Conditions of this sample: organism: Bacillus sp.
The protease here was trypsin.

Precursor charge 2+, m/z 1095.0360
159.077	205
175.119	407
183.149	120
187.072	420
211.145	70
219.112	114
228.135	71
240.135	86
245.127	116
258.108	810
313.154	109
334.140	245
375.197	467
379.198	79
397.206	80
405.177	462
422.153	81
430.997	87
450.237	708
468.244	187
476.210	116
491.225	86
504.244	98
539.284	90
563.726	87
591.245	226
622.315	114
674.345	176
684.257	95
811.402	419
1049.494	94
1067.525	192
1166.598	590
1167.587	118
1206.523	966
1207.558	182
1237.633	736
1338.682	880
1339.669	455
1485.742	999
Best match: DAAFADIFTAVQQHAVEAER [99%]
Modifications: none | Calculated mass: 2188.0549 Da | Matched intensity: 66% | Bond coverage: 15 of 19 | Order not fixed by the main ion series: D1-A2, A15-V16, A18-E19
Assignments: a2 (159.077) | y1 (175.119) | b2 (187.072) | int AF (219.112) | int VQ (228.135) | b3 (258.108) | int FAD (334.140) | y3 (375.197) | b4 (405.177) | b5 (476.210) | y4 (504.244) | b6 (591.245) | y6 (674.345) | y7 (811.402) | y9-18 (1049.494) | y9 (1067.525) | y10 (1166.598) | y11 (1237.633) | y12 (1338.682) | y13 (1485.742)